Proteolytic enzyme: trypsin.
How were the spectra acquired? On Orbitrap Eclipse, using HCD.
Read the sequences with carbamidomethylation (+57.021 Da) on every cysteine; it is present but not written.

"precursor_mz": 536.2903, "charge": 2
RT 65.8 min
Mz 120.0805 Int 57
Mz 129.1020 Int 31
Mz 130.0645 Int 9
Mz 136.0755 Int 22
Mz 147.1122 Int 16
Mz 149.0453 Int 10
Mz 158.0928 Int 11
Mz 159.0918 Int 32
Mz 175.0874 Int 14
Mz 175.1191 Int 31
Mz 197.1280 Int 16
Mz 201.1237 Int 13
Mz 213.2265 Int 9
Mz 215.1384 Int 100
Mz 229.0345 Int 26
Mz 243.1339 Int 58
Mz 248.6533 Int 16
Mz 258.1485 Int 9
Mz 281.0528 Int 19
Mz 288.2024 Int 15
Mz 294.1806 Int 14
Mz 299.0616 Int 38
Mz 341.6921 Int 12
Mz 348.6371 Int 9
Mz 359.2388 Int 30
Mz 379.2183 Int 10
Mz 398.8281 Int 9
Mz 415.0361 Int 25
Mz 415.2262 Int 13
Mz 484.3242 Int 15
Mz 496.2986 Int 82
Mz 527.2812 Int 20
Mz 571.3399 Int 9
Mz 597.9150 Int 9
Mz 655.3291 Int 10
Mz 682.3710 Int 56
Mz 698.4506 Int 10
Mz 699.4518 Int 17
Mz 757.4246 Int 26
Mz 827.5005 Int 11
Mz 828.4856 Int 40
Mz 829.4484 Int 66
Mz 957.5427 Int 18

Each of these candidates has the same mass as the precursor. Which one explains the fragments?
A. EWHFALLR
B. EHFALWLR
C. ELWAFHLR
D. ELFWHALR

D, i.e. ELFWHALR.

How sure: almost certain
Ion assignments: 175.1191: y1 +R | 288.2024: y2 +L | 359.2388: y3 +A | 496.2986: y4 +H | 248.6533: y4^2+ | 682.3710: y5 +W | 341.6921: y5^2+ | 829.4484: y6 +F | 415.2262: y6^2+ | 243.1339: b2 +EL | 158.0928: y1-NH3 | 215.1384: a2 | 527.2812: precursor-H2O^2+ | 120.0805: F immonium | 159.0918: W immonium